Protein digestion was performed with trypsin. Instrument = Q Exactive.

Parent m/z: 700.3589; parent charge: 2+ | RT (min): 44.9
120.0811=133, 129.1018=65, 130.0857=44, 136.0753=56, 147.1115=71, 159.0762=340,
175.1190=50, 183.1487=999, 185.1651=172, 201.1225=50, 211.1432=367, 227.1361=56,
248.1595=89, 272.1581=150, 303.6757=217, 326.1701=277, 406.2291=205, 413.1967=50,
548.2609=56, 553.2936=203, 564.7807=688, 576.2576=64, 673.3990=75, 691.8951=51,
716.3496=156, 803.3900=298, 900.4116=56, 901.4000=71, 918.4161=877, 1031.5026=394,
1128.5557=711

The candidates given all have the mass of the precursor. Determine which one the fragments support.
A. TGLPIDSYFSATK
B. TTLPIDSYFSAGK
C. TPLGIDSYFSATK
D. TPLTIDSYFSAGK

Best fit: A
Matched b and y ions stand at 12 for A, 1 for B, 8 for C and 1 for D.

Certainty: very strong
Ions assigned:
Imm-F	120.08
y1-H2O	129.10
y1-NH3	130.09
Imm-Y	136.08
y1	147.11
b2	159.08
internal LP-CO	183.15
internal LP	211.14
y2	248.16
b3	272.16
internal PID	326.17
y4	406.23
y5	553.29
y10++	564.78
y6	716.35
y7	803.39
y8-H2O	900.41
y8-NH3	901.40
y8	918.42
y9	1031.50
y10	1128.56